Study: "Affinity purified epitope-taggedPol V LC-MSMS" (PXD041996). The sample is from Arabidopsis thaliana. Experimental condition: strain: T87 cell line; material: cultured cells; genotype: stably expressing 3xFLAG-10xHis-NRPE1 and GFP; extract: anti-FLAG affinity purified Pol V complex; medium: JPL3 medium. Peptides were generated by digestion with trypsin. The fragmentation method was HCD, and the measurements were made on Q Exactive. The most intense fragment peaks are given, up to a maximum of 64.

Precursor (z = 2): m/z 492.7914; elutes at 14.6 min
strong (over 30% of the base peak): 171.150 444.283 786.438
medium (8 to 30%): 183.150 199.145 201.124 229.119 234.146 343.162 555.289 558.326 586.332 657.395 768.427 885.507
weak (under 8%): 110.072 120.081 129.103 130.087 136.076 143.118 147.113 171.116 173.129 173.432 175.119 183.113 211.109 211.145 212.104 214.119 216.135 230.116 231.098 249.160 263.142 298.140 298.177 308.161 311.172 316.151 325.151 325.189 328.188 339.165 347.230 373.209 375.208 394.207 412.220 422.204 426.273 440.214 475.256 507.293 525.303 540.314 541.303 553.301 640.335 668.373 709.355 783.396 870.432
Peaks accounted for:
| m/z | ion |
|---|---|
| 171.15 | a2 |
| 786.44 | y7 |
| 444.28 | y4 |
| 199.15 | b2 |
| 657.40 | y6 |
| 201.12 | int. IS |
| 558.33 | y5 |
| 234.15 | y2 |
| 885.51 | y8 |
| 229.12 | int. VE |
| 768.43 | y7-H2O |
| 183.15 | int. PI-CO |
| 343.16 | int. EVN |
| 325.15 | int. EVN-H2O |
| 298.18 | int. PIS |
| 325.19 | int. NPI |
| 440.21 | int. EVNP |
| 129.10 | y1-H2O |
| 147.11 | y1 |
| 183.11 | int. IS-H2O |
| 328.19 | b3 |
| 541.30 | b5 |
| 214.12 | int. VN |
| 211.15 | int. PI |
| 426.27 | y4-H2O |
| 130.09 | y1-NH3 |
| 216.14 | y2-H2O |
| 212.10 | int. NP |
| 211.11 | int. VE-H2O |
| 540.31 | y5-H2O |
| 173.13 | int. IS-CO |
| 412.22 | int. NPIS |
| 347.23 | y3 |
| 311.17 | int. VNP |
Best hit: VVEVNPISK, high, 99%
Precursor error: +3.1 ppm; Bonds covered: 8 of 8; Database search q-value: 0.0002; Observed mass: 983.568 Da; Stretches of unproven order: none